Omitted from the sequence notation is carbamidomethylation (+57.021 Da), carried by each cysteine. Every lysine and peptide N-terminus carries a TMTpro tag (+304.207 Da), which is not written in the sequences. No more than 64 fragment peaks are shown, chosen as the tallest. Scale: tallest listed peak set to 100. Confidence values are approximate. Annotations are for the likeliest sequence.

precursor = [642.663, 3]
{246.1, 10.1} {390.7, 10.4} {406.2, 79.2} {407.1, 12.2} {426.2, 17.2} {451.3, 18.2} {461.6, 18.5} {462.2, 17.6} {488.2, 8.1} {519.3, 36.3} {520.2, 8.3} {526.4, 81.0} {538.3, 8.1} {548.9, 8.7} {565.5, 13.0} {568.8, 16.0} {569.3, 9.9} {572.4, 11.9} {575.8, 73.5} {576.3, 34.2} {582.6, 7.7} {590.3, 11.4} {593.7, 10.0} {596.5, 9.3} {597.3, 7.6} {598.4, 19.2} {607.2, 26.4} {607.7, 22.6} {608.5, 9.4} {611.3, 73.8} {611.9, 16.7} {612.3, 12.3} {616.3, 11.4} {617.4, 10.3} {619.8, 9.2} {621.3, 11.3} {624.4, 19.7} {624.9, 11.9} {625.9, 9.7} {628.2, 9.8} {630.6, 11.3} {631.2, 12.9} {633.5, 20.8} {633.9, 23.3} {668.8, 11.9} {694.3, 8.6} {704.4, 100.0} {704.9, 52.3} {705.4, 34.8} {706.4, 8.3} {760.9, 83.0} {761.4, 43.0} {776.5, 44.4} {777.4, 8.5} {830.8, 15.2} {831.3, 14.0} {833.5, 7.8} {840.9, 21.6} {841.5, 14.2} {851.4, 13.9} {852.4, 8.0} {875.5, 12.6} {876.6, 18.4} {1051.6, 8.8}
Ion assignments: 246.1: y2, 406.2: y3, 519.3: y4, 590.3: y5, 705.4: y6, 776.5: y7, 875.5: y8, 538.3: y10(2+), 1051.6: b8, 526.4: b8(2+), 575.8: b9(2+), 611.3: b10(2+), 668.8: b11(2+), 704.4: b12(2+), 760.9: b13(2+), 840.9: b14(2+), 876.6: b15(2+), 572.4: y5-18, 833.5: b6-18, 407.1: y3+i, 520.2: y4+i, 706.4: y6+i, 777.4: y7+i
Call: GEFAAAAEVADALCAR
ID confidence: 0.90
Also possible: -
Elemental formula: C76[13C]7H133N21[15N]2O27S | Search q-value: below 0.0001 | From protein: Putative regulator (KY5_2632, A0A291Q797) | Residues: 542-557 | Protein's organism: Streptomyces formicae | Precursor neutral mass: 1924.967 Da

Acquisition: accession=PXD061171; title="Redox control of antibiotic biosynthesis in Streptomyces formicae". Organism(s): Streptomyces formicae. Experimental condition: material: whole-cell biomass; medium: SFM agar; time: 5 days growth. Proteolysis: trypsin. Acquisition: CID on Orbitrap Eclipse. The fragment scans are low resolution (about ±0.5 m/z).